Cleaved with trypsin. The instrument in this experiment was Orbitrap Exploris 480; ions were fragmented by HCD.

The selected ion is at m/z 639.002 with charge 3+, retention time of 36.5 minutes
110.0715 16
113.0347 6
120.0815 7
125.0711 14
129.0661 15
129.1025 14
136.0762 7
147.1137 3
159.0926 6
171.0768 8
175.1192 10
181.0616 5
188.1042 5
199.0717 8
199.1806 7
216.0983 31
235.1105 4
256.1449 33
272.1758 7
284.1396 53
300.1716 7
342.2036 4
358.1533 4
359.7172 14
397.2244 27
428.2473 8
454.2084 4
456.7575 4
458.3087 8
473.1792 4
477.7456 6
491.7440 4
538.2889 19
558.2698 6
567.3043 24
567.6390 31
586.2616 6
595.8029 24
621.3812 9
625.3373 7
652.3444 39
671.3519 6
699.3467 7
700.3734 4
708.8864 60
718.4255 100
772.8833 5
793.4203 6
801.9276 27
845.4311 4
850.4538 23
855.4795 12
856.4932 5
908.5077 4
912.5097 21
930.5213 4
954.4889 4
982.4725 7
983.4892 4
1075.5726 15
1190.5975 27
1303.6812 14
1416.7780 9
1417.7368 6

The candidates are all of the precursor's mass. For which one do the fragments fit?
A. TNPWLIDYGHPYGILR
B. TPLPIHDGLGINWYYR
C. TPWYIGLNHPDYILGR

Answer A: TNPWLIDYGHPYGILR. The matched b and y ions number 19 for A, 1 for B and 3 for C.

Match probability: 99%
Peak identities: 110.0715 immonium H | 136.0762 immonium Y | 159.0926 immonium W | 175.1192 y(1) | 188.1042 a(2) | 199.0717 b(2)-NH3 | 216.0983 b(2) | 256.1449 internal PW-CO | 272.1758 internal WL-CO | 284.1396 internal PW | 300.1716 internal WL | 342.2036 internal LID | 358.1533 internal YGH | 359.7172 y(6)(2+) | 397.2244 internal PWL | 428.2473 y(7)(2+) | 456.7575 y(8)(2+) | 458.3087 y(4) | 473.1792 internal DYGH | 538.2889 y(9)(2+) | 567.3043 y(14)(3+) | 567.6390 y(14)(3+) isotope | 595.8029 y(10)(2+) | 625.3373 internal PWLID | 652.3444 y(11)(2+) | 700.3734 y(12)-NH3(2+) | 708.8864 y(12)(2+) | 718.4255 y(6) | 793.4203 y(13)-NH3(2+) | 801.9276 y(13)(2+) | 850.4538 y(14)(2+) | 855.4795 y(7) | 912.5097 y(8) | 1075.5726 y(9) | 1190.5975 y(10) | 1303.6812 y(11) | 1416.7780 y(12)